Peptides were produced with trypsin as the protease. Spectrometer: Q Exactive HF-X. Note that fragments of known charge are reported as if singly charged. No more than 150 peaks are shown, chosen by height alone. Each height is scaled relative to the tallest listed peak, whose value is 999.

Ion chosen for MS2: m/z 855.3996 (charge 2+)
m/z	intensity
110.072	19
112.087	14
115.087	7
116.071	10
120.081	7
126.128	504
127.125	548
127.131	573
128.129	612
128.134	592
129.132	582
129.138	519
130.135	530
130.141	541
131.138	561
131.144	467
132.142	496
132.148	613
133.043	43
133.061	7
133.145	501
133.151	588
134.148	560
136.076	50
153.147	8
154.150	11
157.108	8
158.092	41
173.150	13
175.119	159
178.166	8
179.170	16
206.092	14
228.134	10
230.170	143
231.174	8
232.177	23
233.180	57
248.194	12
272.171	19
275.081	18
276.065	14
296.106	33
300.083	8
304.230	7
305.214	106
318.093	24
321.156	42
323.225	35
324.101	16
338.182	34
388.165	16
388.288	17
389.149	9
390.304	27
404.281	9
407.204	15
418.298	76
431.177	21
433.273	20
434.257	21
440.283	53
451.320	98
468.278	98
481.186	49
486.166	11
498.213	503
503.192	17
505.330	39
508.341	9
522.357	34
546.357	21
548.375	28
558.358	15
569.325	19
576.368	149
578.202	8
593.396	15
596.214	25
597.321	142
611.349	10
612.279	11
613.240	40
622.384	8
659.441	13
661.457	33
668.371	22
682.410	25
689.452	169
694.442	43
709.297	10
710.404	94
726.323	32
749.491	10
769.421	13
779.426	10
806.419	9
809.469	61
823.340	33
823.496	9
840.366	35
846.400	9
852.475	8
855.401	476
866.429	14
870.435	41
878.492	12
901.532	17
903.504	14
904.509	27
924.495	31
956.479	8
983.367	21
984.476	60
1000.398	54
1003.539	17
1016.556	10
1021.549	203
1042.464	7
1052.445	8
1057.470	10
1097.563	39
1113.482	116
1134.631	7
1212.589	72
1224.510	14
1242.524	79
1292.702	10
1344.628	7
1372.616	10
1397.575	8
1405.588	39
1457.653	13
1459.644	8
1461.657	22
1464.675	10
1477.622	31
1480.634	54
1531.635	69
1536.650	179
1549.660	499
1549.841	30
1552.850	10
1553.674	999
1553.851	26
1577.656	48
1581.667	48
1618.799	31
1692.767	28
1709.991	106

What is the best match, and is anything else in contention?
{"(tmtpro)-YEIC(cam)NLDC(cam)YR": 0.99}

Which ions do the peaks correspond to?
y1 at 175.119 | y2 at 338.182 | y3 at 498.213 | y4 at 613.240 | y5 at 726.323 | y6 at 840.366 | y7 at 1000.398 | y8 at 1113.482 | y9 at 1242.524 | b1 at 468.278 | b2 at 597.321 | b3 at 710.404 | b4 at 870.435 | b5 at 984.476 | b6 at 1097.563 | b7 at 1212.589 | b8 at 1372.616 | y1-H2O at 157.108 | y1-NH3 at 158.092 | y2-NH3 at 321.156 | y3-NH3 at 481.186 | y4-NH3 at 596.214 | y5-NH3 at 709.297 | y6-NH3 at 823.340 | y7-NH3 at 983.367 | y9-H2O at 1224.510 | a1 at 440.283 | a2 at 569.325 | a3 at 682.410 | a5 at 956.479 | a8 at 1344.628 | parent-H2O++ at 846.400 | parent++ at 855.401 | int. IC(cam)N at 388.165 | int. LDC(cam) at 389.149 | int. C(cam)NLD at 503.192 | R-NH3 immonium at 112.087 | C(cam) immonium at 133.043 | Y immonium at 136.076 | whole tag at 305.214 | reporter at 126.128 | reporter at 127.125 | reporter at 127.131 | reporter at 128.129 | reporter at 128.134 | reporter at 129.132 | reporter at 129.138 | reporter at 130.135 | reporter at 130.141 | reporter at 131.138 | reporter at 131.144 | reporter at 132.142 | reporter at 132.148 | reporter at 133.145 | reporter at 133.151 | reporter at 134.148